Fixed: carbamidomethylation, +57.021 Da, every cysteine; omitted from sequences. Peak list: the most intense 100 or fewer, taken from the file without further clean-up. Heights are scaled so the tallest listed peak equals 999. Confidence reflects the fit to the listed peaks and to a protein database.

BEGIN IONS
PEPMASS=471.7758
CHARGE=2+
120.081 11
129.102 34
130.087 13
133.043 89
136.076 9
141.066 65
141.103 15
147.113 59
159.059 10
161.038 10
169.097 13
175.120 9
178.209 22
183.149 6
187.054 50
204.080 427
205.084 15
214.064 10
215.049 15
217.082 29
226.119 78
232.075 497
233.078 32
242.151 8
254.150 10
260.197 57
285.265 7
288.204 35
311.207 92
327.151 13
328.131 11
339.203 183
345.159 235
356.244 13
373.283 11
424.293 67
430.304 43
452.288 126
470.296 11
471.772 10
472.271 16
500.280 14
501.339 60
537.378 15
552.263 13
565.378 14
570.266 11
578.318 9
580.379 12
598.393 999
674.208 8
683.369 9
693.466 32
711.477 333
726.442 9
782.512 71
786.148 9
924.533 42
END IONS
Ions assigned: 147.113 (y1 +K), 260.197 (y2 +L), 373.283 (y3 +L), 430.304 (y4 +G), 501.339 (y5 +A), 598.393 (y6 +P), 711.477 (y7 +L), 356.244 (y7^2), 782.512 (y8 +A), 232.075 (b2 +CA), 345.159 (b3 +L), 570.266 (b6 +PAG), 129.102 (y1-H2O), 130.087 (y1-NH3), 214.064 (b2-H2O), 327.151 (b3-H2O), 552.263 (b6-H2O), 133.043 (a1), 204.080 (a2), 471.772 (precursor^2), 141.103 (PA-CO internal), 169.097 (PA internal), 226.119 (PAG internal), 242.151 (AGL internal), 339.203 (LPAG internal), 452.288 (PAGLL internal), 205.084 (a2 iso1), 233.078 (b2 iso1)
Candidate peptides: {"CALPAGLLK": 0.99}
PTMs: only the fixed ones; Elemental formula: C42H75N11O11S; Bond coverage: 8 of 8; Protein match: Eukaryotic translation initiation factor 4E-binding protein 3 (LOC113499468, A0A7E5W5L0); Protein positions: 73-81; Species: Trichoplusia ni

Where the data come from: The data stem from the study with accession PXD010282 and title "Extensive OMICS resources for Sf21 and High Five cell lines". Species in the dataset: Spodoptera frugiperda and Trichoplusia ni. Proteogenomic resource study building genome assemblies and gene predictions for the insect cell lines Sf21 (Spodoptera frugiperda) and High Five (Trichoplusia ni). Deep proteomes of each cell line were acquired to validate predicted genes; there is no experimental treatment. Conditions of this sample: strain: High Five; material: cells; extract: tryptic peptides, high pH reversed-phase prefractionated; method: MaxQuant Andromeda peak list, HCD FTMS. Enzyme: trypsin. Fragment peaks have been charge-reduced to 1+ wherever their charge could be determined.